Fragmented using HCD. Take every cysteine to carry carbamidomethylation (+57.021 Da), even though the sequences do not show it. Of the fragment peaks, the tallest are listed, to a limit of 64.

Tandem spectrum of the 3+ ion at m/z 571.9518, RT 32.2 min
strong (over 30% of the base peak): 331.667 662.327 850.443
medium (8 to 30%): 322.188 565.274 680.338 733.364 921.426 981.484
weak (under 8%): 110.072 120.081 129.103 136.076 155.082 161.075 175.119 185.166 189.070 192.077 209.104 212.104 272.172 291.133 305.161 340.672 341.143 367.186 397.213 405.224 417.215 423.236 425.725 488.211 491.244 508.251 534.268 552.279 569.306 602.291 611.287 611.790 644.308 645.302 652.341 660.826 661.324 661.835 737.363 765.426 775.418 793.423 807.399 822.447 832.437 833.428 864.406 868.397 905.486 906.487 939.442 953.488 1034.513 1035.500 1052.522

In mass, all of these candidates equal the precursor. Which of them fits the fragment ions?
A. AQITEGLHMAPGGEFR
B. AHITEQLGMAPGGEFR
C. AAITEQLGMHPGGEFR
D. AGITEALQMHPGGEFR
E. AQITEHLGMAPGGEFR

Answer: B (AHITEQLGMAPGGEFR).

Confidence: 0.99
What each peak is:
175.119,y1
508.251,y4
565.274,y5
662.327,y6
331.667,y6++
733.364,y7
367.186,y7++
864.406,y8
921.426,y9
1034.513,y10
209.104,b2
322.188,b3
423.236,b4
552.279,b5
680.338,b6
340.672,b6++
793.423,b7
397.213,b7++
850.443,b8
425.725,b8++
981.484,b9
491.244,b9++
1052.522,b10
305.161,y2-NH3
645.302,y6-NH3
405.224,b4-H2O
534.268,b5-H2O
775.418,b7-H2O
832.437,b8-H2O
417.215,b8-NH3++
1035.500,b10-NH3
652.341,a6
765.426,a7
822.447,a8
953.488,a9
155.082,PG internal
161.075,GM-CO internal
189.070,GM internal
212.104,PGG internal
341.143,PGGE internal
110.072,imm. H
120.081,imm. F